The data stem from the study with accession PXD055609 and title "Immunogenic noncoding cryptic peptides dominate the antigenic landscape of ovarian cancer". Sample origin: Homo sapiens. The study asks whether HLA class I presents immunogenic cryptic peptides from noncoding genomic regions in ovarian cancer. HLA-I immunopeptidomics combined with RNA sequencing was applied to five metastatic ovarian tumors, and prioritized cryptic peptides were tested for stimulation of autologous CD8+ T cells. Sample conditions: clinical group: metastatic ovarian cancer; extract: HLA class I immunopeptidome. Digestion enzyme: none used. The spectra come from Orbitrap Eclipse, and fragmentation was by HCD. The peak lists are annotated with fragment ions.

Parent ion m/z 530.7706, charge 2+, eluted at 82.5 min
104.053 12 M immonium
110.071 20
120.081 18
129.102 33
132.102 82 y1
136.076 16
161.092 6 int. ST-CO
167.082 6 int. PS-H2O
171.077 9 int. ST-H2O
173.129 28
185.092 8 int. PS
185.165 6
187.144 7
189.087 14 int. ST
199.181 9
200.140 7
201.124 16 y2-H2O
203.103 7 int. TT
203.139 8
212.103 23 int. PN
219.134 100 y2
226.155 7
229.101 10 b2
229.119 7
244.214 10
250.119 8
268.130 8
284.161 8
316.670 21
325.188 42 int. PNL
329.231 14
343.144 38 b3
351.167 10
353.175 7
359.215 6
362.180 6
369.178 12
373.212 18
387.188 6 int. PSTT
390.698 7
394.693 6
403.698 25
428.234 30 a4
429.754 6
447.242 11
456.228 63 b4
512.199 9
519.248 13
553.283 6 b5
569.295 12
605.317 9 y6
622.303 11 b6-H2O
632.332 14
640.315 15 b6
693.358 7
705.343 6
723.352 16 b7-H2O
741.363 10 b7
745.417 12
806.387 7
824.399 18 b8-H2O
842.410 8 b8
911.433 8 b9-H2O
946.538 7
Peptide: MPNLPSTTSL (confidence 0.95)
Modifications: none | Molecular formula: C45H77N11O16S | Calculated mass: 1059.5270 Da | Error: -0.4 ppm | Backbone bonds with an ion: 8 of 9 | Protein's organism: Homo sapiens | Measured neutral mass: 1059.527 Da | Residues the ladder does not order: M1-P2